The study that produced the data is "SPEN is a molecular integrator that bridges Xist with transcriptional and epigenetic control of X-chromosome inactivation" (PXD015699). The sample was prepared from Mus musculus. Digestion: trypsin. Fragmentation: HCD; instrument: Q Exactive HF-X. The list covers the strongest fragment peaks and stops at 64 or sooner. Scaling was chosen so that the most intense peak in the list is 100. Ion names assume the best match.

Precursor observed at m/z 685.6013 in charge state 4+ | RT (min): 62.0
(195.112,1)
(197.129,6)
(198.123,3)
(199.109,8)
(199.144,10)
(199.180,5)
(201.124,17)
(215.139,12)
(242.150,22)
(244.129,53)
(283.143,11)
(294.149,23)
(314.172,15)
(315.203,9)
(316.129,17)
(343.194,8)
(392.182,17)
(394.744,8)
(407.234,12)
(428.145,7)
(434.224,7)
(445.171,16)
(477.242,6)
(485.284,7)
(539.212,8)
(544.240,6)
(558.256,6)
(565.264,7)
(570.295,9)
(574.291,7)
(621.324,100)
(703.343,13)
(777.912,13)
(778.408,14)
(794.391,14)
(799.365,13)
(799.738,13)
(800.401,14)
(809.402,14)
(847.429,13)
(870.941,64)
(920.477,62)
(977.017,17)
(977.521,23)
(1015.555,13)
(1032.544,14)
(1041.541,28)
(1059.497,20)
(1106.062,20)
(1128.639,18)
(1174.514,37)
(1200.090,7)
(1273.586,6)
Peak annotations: y(13)^2 at 777.912; y(15)^2 at 870.941; y(16)^2 at 920.477; y(17)^2 at 977.017; y(18)^2 at 1041.541; y(19)^2 at 1106.062; y(20)^3 at 799.738; b(3) at 244.129; b(4) at 343.194; y(18)-18^2 at 1032.544; a(4) at 315.203; int AAV at 242.150; int WEE at 445.171; int VWEE at 544.240; int WEEI at 558.256; y(13)^2 iso1 at 778.408; y(17)^2 iso1 at 977.521
Top hit: TAAVWEEIVGESNDKLRGQSHWVK (fairly high)
Modified residues: none | Formula: C121H187N35O38 | Precursor mass error: -0.6 ppm | Share of listed intensity explained: 43% | Bonds covered: 8 of 23 | From protein: Nucleoporin SEH1 (Seh1l, Q8R2U0) | Residues whose order the peaks leave open: T1-A3, G10-E11, S12-K24